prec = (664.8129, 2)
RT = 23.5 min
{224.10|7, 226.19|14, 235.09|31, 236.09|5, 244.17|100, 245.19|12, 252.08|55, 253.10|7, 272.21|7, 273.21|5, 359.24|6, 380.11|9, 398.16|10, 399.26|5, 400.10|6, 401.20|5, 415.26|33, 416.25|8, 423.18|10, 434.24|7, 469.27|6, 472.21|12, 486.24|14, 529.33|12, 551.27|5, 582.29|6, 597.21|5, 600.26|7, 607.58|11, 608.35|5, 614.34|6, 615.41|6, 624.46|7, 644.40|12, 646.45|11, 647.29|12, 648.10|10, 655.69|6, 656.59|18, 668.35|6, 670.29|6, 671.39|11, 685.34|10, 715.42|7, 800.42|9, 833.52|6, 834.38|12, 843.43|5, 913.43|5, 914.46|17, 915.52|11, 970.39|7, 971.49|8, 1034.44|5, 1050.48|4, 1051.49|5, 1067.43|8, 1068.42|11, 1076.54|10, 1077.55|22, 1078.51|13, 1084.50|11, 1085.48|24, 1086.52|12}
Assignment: NHYAQAN[+0.9840]GIDPK
Confidence in the match: 0.99
PTMs: deamidation on N7
Intensity explained: 65%
Backbone bonds with an ion: 9 of 11
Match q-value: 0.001
Precursor neutral mass: 1327.611 Da
Residues the ladder does not order: N1-H2, P11-K12
Fragment matches: a2 (224.10); y2-H2O (226.19); b2-NH3 (235.09); y2 (244.17); b2 (252.08); y3 (359.24); b3-NH3 (398.16); b3 (415.26); b3 M+1 (416.25); b4-NH3 (469.27); y4 (472.21); b4 (486.24); y5 (529.33); b5-NH3 (597.21); b5 (614.34); y6 (644.40); b6-NH3 (668.35); b6 (685.34); y7 (715.42); b7 (800.42); y8 (843.43); y9 (914.46); y9 M+1 (915.52); b9 (970.39); b10-H2O (1067.43); b10-NH3 (1068.42); y10 (1077.55); y10 M+1 (1078.51); b10 (1085.48); b10 M+1 (1086.52)

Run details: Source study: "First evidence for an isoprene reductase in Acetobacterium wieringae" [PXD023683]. Recorded for this sample: organism: enrichment culture (Acetobacterium wieringae and Comamonas sp.); material: cells; medium: H2/bicarbonate minimal medium; treatment: no isoprene; time: 10 days. Digested with trypsin. The instrument in this experiment was Orbitrap Fusion Lumos; ions were fragmented by HCD. Fragment m/z values are accurate only to about 0.5.